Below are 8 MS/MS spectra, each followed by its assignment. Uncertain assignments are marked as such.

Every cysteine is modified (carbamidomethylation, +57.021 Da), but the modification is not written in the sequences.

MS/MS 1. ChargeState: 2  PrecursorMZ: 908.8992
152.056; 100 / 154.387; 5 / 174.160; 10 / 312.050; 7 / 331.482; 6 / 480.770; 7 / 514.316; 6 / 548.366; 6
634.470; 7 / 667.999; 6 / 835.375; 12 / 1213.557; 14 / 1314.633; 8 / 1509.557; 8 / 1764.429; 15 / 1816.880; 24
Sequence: NSDDATSSEQVLEMYK
ID confidence: 60%
Other contenders: n/a
Annotation:
1213.557  y10
1314.633  y11

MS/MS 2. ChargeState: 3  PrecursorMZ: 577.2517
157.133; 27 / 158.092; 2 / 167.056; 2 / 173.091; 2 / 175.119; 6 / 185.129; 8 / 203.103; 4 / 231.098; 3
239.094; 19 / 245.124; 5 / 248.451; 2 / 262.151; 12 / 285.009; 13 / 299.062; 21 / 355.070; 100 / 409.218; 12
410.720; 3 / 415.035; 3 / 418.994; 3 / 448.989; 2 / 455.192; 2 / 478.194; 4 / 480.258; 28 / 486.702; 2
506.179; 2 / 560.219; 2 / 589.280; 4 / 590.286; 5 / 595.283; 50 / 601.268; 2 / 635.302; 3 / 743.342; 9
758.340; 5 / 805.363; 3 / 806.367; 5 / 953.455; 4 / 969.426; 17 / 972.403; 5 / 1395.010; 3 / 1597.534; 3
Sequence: TESHSTTNNYDAFSR
ID confidence: 99%
Other contenders: n/a
Explained intensity: 35% | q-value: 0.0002 | Protein's organism: Caenorhabditis elegans | Residues whose order the peaks leave open: T1-E2, S3-H4, S5-N9
Annotation:
158.092  y1-NH3
175.119  y1
203.103  a2
231.098  b2
245.124  y2-NH3
262.151  y2
409.218  y3
455.192  b4
478.194  b9-NH3++
480.258  y4
486.702  b9++
595.283  y5
758.340  y6
972.403  b9

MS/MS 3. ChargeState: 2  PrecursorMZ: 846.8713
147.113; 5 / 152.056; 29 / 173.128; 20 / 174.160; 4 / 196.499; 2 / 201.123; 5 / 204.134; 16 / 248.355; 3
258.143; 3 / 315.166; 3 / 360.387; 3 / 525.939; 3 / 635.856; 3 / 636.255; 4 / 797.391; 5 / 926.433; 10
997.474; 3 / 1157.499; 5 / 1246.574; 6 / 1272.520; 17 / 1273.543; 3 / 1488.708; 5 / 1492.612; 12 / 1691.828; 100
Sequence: SLGYDCAEMNTLYR
ID confidence: 99%
Other contenders: n/a
Explained intensity: 30% | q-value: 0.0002 | Protein's organism: Caenorhabditis elegans | Residues whose order the peaks leave open: S1-L2, M9-R14
Annotation:
173.128  a2
201.123  b2
258.143  b3
797.391  y6
926.433  y7
997.474  y8
1157.499  y9
1272.520  y10
1492.612  y12

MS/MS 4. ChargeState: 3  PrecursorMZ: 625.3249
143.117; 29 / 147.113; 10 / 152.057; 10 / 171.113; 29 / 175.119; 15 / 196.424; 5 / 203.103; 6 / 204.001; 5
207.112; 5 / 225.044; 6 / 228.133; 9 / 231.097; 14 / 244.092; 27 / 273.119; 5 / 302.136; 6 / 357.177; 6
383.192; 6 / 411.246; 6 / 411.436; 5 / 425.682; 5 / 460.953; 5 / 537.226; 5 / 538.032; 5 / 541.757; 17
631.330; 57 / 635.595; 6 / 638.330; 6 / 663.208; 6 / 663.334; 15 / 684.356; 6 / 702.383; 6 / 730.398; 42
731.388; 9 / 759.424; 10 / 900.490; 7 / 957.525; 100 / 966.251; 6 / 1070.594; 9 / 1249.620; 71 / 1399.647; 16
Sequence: VATEMGTNIGGIVGYHVR
ID confidence: 90%
Other contenders: n/a
Explained intensity: 53% | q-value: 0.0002 | Protein's organism: Caenorhabditis elegans | Residues whose order the peaks leave open: V1-A2, T3-I9, G10-I12, G14-Y15, H16-V17
Annotation:
143.117  a2
171.113  b2
175.119  y1
203.103  internal-TE-CO
228.133  internal-NI
231.097  internal-TE
273.119  internal-GTN
302.136  internal-ATE
383.192  b4-H2O
411.246  y3
631.330  y5
730.398  y6
957.525  y9

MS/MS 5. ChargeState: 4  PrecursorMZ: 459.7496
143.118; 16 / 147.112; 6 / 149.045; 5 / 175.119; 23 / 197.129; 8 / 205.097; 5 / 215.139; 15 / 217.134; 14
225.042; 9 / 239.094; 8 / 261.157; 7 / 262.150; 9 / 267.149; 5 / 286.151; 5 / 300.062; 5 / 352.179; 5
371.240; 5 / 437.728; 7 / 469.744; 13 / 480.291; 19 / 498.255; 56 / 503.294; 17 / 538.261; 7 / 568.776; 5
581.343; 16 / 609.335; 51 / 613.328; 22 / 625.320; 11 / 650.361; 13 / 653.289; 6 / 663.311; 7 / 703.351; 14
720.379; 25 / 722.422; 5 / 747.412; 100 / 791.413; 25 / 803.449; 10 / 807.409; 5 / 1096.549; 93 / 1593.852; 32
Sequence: ELVREITGFAPYERR
ID confidence: 99%
Other contenders: n/a
Explained intensity: 55% | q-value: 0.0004 | Protein's organism: Caenorhabditis elegans | Residues whose order the peaks leave open: E1-L2, V3-I6, P11-R14
Annotation:
175.119  y1
205.097  internal-GF
215.139  a2
286.151  internal-RE
352.179  y5-NH3++
469.744  y7++
480.291  b4-H2O
498.255  y8++
609.335  b5-H2O
703.351  y5-NH3
720.379  y5
722.422  b6-H2O
791.413  y6
1096.549  y9
1593.852  y13

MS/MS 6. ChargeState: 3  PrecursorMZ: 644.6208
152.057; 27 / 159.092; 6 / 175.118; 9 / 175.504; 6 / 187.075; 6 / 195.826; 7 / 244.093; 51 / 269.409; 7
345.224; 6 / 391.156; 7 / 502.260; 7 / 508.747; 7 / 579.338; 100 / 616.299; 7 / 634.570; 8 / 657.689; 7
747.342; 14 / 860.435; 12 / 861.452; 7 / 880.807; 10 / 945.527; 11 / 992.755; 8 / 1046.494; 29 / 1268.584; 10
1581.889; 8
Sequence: DQFSWGGCSDNVPHGIR
ID confidence: 90%
Other contenders: n/a
Explained intensity: 50% | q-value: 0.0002 | Protein's organism: Caenorhabditis elegans | Residues whose order the peaks leave open: D1-Q2, S4-W5, G6-V12, P13-H14, G15-I16
Annotation:
159.092  W immonium
175.118  y1
244.093  b2
345.224  y3
391.156  b3
579.338  y5
1268.584  y12

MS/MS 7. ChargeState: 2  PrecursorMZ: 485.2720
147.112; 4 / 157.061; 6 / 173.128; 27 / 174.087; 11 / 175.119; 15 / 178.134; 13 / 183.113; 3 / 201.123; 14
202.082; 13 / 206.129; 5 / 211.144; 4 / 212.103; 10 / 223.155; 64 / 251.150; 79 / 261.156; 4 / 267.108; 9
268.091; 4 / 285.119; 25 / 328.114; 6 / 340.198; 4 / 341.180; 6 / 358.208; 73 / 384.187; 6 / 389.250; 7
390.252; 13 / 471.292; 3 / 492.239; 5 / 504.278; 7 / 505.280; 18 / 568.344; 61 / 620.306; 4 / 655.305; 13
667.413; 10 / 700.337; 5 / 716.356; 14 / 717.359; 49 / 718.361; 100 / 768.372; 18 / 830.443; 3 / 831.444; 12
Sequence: NSTVPLPNK
ID confidence: 99%
Other contenders: n/a
Explained intensity: 29% | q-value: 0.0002 | Residues whose order the peaks leave open: N1-S2
Annotation:
147.112  y1
174.087  a2
202.082  b2
261.156  y2
285.119  b3-H2O
340.198  y3-H2O
341.180  y3-NH3
358.208  y3
384.187  b4-H2O
471.292  y4
568.344  y5
667.413  y6

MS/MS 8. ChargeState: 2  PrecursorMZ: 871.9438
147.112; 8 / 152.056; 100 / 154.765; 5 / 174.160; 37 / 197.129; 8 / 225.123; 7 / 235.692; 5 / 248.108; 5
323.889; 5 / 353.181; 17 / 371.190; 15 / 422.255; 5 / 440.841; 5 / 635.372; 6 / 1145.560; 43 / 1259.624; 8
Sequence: EIQLNPTSENEVELK
ID confidence: 90%
Other contenders: n/a
Explained intensity: 35% | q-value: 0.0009 | Protein's organism: Caenorhabditis elegans | Residues whose order the peaks leave open: E1-Q3, P6-L14
Annotation:
147.112  y1
225.123  b2-H2O
353.181  b3-H2O
371.190  b3
1145.560  y10
1259.624  y11

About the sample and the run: The material is from Caenorhabditis elegans. Digestion protease: trypsin. Note that the instrument was Q Exactive. Fragment peaks have been charge-reduced to 1+ wherever their charge could be determined.